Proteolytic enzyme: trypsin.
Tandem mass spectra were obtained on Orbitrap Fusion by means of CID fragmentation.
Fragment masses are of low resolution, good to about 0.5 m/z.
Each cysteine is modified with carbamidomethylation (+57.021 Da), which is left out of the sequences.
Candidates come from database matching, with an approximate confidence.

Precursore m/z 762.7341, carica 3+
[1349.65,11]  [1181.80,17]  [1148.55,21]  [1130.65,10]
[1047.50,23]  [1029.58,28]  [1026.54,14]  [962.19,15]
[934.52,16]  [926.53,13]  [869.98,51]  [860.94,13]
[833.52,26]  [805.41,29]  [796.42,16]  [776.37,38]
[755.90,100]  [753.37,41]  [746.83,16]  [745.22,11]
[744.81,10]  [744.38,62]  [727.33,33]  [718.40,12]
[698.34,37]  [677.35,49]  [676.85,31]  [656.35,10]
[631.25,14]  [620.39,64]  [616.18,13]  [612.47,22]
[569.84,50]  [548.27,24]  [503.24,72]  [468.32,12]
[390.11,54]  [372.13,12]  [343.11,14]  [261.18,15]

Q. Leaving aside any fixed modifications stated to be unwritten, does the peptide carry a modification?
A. Modifications to report: none.

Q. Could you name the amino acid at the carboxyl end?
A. Arginine, symbol R.

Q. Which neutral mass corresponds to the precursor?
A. A neutral mass of 2285.180 Da follows from (m/z − 1.00728) × 3.

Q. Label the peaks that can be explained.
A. 548.27 b5, 569.84 y11++, 620.39 y12++, 656.35 y6, 676.85 y13++, 677.35 b6, 718.40 y14-H2O++, 727.33 y14++, 755.90 y15++, 776.37 b7, 796.42 y16-H2O++, 805.41 y16++ or a8, 833.52 b8, 860.94 y17-H2O++, 869.98 y17++, 926.53 y18++, 934.52 b9, 962.19 y19++, 1026.54 y20++, 1029.58 b10-H2O, 1047.50 b10, 1130.65 b11-H2O, 1148.55 b11

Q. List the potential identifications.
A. AYEALEVGTLTPGAEKPAEALR
ID confidence: 0.99

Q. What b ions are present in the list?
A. b5, b6, b7, b8, b9, b10 and b11.

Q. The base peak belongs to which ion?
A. m/z 755.90 is labelled y15++, which refers to the last 15 residues (GTLTPGAEKPAEALR), charge 2+.